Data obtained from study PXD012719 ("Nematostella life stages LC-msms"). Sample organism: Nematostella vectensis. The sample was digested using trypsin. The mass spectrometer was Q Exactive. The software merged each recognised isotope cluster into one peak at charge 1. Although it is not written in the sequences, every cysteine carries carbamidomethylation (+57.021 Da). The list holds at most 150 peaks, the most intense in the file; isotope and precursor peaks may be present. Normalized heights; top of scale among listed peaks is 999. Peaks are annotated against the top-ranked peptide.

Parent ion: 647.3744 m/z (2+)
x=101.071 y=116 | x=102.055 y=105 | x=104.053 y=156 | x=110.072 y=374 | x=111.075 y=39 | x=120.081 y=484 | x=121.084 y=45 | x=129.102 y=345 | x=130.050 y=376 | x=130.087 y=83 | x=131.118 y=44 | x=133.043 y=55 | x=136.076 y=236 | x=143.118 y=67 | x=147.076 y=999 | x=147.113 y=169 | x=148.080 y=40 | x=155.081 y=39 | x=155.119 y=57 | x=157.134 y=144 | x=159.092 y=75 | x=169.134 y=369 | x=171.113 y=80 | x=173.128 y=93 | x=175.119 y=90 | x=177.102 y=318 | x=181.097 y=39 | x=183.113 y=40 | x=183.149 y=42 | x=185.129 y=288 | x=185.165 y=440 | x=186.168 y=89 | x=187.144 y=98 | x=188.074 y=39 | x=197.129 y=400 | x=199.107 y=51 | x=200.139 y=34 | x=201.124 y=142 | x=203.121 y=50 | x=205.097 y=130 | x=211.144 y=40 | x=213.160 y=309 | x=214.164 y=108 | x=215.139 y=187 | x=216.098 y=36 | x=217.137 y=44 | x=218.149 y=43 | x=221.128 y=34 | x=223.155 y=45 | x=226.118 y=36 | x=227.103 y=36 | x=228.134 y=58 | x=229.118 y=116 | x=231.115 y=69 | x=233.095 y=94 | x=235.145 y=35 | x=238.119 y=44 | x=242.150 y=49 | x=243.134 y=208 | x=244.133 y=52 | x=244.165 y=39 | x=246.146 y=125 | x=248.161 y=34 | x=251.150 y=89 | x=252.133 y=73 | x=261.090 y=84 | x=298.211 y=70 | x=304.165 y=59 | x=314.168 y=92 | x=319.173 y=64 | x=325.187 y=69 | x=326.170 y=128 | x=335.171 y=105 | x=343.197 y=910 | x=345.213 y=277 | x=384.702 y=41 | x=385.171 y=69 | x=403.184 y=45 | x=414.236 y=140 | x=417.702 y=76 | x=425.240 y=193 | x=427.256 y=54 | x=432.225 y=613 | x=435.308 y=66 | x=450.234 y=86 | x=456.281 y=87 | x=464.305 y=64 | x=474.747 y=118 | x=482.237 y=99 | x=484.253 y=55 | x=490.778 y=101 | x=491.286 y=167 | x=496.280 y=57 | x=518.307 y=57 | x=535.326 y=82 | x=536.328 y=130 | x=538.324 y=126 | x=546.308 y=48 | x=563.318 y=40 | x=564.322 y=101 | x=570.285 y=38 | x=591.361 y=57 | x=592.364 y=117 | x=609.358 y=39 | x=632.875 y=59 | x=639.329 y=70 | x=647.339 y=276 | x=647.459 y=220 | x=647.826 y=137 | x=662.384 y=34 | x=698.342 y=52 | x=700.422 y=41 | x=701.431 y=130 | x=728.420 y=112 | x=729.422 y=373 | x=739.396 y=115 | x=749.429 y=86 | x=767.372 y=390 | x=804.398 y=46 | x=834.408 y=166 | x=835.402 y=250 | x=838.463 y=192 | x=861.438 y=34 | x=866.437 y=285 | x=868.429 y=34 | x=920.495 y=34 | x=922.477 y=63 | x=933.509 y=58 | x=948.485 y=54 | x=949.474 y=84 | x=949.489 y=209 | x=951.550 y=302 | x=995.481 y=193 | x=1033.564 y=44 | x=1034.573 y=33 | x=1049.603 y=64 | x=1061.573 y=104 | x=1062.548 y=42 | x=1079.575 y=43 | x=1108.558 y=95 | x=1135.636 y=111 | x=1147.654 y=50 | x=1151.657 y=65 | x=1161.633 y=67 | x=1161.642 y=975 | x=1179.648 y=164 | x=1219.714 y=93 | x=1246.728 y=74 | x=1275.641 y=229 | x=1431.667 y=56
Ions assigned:
147.08: y1+
246.15: y2+
456.28: y4+
244.13: b2+
343.20: b3+
414.24: b4+
739.40: b7+
838.46: b8+
951.55: b9+
130.05: y1-NH3+
228.13: y2-H2O+
229.12: y2-NH3+
538.32: y5-NH3+
226.12: b2-H2O+
227.10: b2-NH3+
325.19: b3-H2O+
326.17: b3-NH3+
425.24: internal PVEV
101.07: imm Q
102.06: imm E
148.08: y1+ 13C
Candidates: {"DKVAPVEVIPVQ": "confident, 99%"}
Molecular formula: C59H100N14O18
Theoretical neutral mass: 1292.7340 Da
Precursor mass error: +0.2 ppm
Intensity explained: 21%
Bonds covered: 8 of 11
Protein: Tight junction protein ZO-1 (NEMVEDRAFT_v1g242549, A7S398)
Location: 622-633
Species: Nematostella vectensis